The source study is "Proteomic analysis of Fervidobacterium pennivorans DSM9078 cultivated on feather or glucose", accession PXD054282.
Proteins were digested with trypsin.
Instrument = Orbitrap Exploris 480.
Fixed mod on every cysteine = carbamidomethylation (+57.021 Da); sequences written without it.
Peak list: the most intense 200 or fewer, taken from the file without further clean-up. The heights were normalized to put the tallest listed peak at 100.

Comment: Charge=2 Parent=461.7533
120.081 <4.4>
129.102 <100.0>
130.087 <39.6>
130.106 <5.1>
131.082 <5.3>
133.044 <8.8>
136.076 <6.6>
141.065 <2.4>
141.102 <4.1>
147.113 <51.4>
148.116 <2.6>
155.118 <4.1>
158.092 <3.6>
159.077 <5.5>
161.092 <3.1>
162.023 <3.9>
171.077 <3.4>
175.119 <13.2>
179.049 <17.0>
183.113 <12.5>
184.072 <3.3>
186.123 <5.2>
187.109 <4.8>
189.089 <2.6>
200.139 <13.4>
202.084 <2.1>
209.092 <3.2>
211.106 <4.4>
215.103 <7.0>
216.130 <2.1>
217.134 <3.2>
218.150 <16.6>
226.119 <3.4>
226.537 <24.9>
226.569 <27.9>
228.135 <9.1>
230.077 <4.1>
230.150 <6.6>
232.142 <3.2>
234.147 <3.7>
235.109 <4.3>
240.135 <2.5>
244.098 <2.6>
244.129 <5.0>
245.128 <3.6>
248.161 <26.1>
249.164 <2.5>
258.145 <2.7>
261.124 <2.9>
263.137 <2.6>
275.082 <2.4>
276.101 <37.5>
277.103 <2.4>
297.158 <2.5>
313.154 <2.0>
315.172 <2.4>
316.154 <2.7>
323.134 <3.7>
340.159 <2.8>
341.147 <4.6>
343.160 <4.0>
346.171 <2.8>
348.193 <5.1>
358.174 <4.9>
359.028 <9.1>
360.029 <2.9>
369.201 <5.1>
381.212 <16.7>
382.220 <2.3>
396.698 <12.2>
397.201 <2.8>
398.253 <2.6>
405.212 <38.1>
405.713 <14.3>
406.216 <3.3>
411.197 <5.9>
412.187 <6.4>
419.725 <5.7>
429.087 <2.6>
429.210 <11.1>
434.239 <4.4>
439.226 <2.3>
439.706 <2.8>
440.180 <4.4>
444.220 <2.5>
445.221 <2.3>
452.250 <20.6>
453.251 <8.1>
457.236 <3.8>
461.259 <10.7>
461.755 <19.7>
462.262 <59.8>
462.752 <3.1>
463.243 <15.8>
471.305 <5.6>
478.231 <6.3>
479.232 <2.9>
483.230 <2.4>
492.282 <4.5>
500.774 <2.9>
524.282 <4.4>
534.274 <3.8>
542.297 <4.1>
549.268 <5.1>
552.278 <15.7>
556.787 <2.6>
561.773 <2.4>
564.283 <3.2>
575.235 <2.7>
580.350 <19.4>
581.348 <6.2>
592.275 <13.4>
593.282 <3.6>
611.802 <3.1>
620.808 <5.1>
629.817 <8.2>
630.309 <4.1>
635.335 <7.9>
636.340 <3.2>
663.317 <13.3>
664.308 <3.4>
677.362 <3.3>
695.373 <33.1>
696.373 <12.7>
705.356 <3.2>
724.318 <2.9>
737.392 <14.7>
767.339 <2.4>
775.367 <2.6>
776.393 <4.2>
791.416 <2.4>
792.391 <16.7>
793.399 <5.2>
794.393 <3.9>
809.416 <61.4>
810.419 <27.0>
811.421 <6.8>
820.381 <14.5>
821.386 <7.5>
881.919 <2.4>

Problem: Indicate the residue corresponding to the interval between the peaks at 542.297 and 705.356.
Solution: Between the peaks lies a gap of 163.059, matching tyrosine (Y), for which the residue mass is 163.063.

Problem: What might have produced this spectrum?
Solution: INDKAYAK
Estimated confidence: 0.99

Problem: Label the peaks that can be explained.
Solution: 129.102 (y1-18); 130.087 (y1-17); 130.106 (y1-18 isotope); 136.076 (imm(Y)); 147.113 (y1); 148.116 (y1 isotope); 200.139 (a2); 211.106 (b2-17); 218.150 (y2); 228.135 (b2); 263.137 (b5-17(2+)); 315.172 (a3); 343.160 (b3); 348.193 (y6(2+)); 358.174 (internal-NDK); 381.212 (y3); 396.698 (y7-17(2+)); 397.201 (y7-17(2+) isotope); 405.212 (y7(2+)); 405.713 (y7(2+) isotope); 406.216 (y7(2+) 2nd isotope); 429.210 (internal-NDKA); 434.239 (y4-18); 452.250 (y4); 453.251 (y4 isotope); 461.755 (parent(2+)); 478.231 (internal-DKAY); 479.232 (internal-DKAY isotope); 524.282 (b5-18); 542.297 (b5); 580.350 (y5); 581.348 (y5 isotope); 677.362 (y6-18); 695.373 (y6); 696.373 (y6 isotope); 705.356 (b6); 776.393 (b7); 791.416 (y7-18); 792.391 (y7-17); 793.399 (y7-17 isotope); 809.416 (y7); 810.419 (y7 isotope); 811.421 (y7 2nd isotope)

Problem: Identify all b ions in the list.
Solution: b2, b3, b5, b6 and b7.

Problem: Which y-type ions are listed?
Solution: y1, y2, y3, y4, y5, y6 and y7.

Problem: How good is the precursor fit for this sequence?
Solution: Theory gives m/z 461.7533; the error is then +0.1 ppm.